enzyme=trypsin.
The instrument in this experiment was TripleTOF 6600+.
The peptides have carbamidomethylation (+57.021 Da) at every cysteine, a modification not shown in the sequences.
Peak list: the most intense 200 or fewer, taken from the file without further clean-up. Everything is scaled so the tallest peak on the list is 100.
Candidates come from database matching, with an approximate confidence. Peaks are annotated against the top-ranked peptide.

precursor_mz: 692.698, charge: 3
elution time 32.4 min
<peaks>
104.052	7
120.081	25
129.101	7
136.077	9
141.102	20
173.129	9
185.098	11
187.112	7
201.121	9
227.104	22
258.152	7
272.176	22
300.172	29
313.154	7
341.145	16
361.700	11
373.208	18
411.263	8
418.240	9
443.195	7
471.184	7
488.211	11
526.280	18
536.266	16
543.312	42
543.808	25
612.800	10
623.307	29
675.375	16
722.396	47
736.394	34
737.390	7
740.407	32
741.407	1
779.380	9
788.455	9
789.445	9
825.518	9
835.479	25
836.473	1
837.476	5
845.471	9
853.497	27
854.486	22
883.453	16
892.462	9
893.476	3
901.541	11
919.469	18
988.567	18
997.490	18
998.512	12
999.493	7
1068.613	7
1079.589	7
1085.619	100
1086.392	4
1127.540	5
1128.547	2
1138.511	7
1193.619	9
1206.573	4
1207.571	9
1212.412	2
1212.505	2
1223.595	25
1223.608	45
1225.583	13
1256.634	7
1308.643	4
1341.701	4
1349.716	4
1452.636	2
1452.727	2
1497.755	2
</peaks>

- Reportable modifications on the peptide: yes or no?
  Modifications to report: none.

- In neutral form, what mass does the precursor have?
  The neutral mass is 2075.072 Da, from (m/z − 1.00728) × 3.

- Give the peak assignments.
  y3 +PEK (373.208), y4 +Y (536.266), y5 +S (623.307), y6 +I (736.394), y7 +F (883.453), y8 +N (997.490), y10 +PE (1223.595), b4 (526.280), b6 +LT (740.407), b7 +L (853.497), b9 +PE (1079.589), b10 +N (1193.619), y1-H2O (129.101), y10-NH3 (1206.573), b6-H2O (722.396), b6-H2O²⁺ (361.700), b7-H2O (835.479), b7-H2O²⁺ (418.240), b15-NH3²⁺ (892.462), int. PEN (341.145), int. PENF (488.211), immonium F (120.081), immonium Y (136.077), b6 13C (741.407)

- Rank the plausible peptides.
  {"HIQFLTLPENFISYPEK": "99%"}

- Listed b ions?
  b4, b6, b7, b9 and b10.

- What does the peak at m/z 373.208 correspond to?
  m/z 373.208 corresponds to y3, i.e. the last 3 residues (PEK), charge 1+.

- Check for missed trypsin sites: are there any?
  Count: 0.